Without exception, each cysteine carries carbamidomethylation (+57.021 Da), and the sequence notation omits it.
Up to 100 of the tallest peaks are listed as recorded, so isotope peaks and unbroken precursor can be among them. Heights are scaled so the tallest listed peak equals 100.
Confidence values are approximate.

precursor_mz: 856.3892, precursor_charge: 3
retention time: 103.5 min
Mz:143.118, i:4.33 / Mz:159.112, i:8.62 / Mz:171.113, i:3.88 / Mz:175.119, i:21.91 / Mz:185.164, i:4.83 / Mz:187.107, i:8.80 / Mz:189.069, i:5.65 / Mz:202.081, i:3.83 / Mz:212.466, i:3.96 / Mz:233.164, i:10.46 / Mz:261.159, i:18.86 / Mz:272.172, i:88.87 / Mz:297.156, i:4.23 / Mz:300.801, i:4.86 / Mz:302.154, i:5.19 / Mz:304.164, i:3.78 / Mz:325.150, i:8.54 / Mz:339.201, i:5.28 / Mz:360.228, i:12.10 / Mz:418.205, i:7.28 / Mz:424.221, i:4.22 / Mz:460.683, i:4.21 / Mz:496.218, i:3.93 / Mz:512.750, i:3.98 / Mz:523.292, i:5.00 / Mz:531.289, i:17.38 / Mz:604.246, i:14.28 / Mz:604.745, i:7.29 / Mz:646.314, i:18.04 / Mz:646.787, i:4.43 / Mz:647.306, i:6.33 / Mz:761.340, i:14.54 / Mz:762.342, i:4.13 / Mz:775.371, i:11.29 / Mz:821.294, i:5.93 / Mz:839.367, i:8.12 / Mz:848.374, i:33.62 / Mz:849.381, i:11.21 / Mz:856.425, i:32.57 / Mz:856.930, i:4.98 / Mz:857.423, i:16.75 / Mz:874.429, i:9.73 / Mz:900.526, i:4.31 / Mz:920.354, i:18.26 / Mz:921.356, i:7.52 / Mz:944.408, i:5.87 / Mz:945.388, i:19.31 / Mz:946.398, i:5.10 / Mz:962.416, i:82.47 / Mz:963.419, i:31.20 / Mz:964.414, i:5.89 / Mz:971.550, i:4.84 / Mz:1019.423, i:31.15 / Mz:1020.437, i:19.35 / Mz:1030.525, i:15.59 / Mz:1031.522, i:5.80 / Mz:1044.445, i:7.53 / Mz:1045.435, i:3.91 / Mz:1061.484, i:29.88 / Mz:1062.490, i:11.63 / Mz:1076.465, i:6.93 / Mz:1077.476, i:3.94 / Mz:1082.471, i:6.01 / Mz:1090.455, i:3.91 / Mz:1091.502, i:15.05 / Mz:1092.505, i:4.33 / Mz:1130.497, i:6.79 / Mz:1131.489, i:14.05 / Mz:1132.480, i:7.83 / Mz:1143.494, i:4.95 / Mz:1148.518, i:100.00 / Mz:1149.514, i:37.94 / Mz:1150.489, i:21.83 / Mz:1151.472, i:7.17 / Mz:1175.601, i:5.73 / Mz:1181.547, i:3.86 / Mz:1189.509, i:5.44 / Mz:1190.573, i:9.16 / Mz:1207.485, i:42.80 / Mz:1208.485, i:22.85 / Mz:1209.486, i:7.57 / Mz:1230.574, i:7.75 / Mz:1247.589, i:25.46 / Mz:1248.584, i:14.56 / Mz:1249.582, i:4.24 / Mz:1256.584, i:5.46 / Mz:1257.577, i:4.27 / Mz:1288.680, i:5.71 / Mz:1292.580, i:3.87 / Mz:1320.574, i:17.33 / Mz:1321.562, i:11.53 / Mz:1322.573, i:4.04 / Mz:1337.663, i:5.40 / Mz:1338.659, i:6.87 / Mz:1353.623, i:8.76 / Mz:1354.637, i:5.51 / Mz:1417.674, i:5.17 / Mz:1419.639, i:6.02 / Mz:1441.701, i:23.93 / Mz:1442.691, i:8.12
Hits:
- YM[+15.9949]NGHSDVVMGLVSVNSDDLNER (confidence 0.99)
Theoretical neutral mass: 2566.1428 Da
Source protein: Cystathionine gamma-lyase (Cth, A0A0G2K3C5)
Observed mass: 2566.146 Da
Interpreted peaks: 175.119 y1; 304.164 y2; 418.205 y3; 531.289 y4; 646.314 y5; 761.340 y6; 848.374 y7; 962.416 y8; 1061.484 y9; 1148.518 y10; 1247.589 y11; 821.294 b7; 920.354 b8; 460.683 b8²⁺; 1019.423 b9; 1207.485 b11; 604.246 b11²⁺; 1320.574 b12; 1419.639 b13; 944.408 y8-H2O; 945.388 y8-NH3; 1130.497 y10-H2O; 1131.489 y10-NH3; 1143.494 b11-CH4SO; 1292.580 a12; 143.118 int GL-CO; 159.112 int VS-CO; 171.113 int GL; 187.107 int VS; 189.069 int MG; 202.081 int NS; 302.154 int MGL; 604.745 b11²⁺ isotope; 762.342 y6 isotope; 849.381 y7 isotope; 921.356 b8 isotope; 946.398 y8-NH3 isotope; 963.419 y8 isotope; 1062.490 y9 isotope; 1149.514 y10 isotope; 1208.485 b11 isotope; 1209.486 b11 2nd isotope; 1248.584 y11 isotope; 1249.582 y11 2nd isotope
Another precursor seems to contribute: FLVYVANFDEKDPR/2 at m/z 856.94, with 261.159 b2; 272.172 y2; 360.228 b3; 523.292 b4; 1190.573 y10; 1441.701 b12

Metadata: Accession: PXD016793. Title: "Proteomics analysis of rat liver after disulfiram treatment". The material is from Rattus norvegicus. Protease used: trypsin. Instrument used: Q Exactive. Fragmentation used: HCD.